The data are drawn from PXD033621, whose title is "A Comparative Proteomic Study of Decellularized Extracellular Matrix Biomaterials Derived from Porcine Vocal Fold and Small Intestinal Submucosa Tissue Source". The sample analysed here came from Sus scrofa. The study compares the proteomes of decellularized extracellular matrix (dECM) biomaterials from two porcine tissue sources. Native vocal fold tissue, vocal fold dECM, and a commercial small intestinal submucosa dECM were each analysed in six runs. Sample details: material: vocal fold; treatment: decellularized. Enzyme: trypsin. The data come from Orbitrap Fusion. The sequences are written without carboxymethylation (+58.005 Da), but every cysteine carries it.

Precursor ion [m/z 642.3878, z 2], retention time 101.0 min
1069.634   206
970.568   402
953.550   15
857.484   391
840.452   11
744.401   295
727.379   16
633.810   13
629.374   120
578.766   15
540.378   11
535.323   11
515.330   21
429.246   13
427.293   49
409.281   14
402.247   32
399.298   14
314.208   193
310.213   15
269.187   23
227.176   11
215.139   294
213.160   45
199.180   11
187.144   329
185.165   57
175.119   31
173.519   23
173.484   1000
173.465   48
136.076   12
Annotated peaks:
175.119: y(1)
402.247: y(3)
515.330: y(4)
629.374: y(5)
744.401: y(6)
857.484: y(7)
429.246: y(7)++
970.568: y(8)
1069.634: y(9)
535.323: y(9)++
215.139: b(2)
314.208: b(3)
427.293: b(4)
540.378: b(5)
727.379: y(6)-NH3
840.452: y(7)-NH3
953.550: y(8)-NH3
409.281: b(4)-H2O
187.144: a(2)
399.298: a(4)
185.165: internal LV-CO
199.180: internal LL-CO
213.160: internal LV
227.176: internal LL
Candidate: TLVLLDNLNLR (99%)
PTMs: none
Mass error: +0.1 ppm
Share of listed intensity explained: 69%
Bonds covered: 8 of 10
Measured neutral mass: 1282.761 Da